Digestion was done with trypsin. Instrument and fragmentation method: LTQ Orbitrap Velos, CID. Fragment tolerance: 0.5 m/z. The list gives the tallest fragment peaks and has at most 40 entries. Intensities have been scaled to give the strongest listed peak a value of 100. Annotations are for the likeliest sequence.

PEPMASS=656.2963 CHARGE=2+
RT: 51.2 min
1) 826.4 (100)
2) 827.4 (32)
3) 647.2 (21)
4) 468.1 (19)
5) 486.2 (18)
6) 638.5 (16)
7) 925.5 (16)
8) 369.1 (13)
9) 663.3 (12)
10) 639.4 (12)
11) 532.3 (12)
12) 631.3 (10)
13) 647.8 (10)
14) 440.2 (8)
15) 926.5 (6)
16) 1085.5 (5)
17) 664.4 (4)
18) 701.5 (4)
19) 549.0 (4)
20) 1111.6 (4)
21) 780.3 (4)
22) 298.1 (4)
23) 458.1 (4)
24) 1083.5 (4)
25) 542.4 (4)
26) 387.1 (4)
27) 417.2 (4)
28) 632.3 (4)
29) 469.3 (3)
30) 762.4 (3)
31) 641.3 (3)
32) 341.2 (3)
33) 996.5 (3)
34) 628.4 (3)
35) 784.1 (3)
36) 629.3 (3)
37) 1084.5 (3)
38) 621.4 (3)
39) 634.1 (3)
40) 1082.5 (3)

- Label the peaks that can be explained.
  - y3, 417.2
- y4, 532.3
- y5, 663.3
- y6, 826.4
- y7, 925.5
- y8, 996.5
- y9, 1111.6
- b4, 387.1
- b5, 486.2
- b7, 780.3
- b3-H2O, 298.1
- b4-H2O, 369.1
- b5-H2O, 468.1
- b6-H2O, 631.3
- b7-H2O, 762.4
- a6, 621.4
- prec-H2O²⁺, 647.2
- b5-H2O+i, 469.3
- y5+i, 664.4
- y6+i, 827.4
- y7+i, 926.5

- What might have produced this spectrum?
    EADAVYMDELR: confident, 99%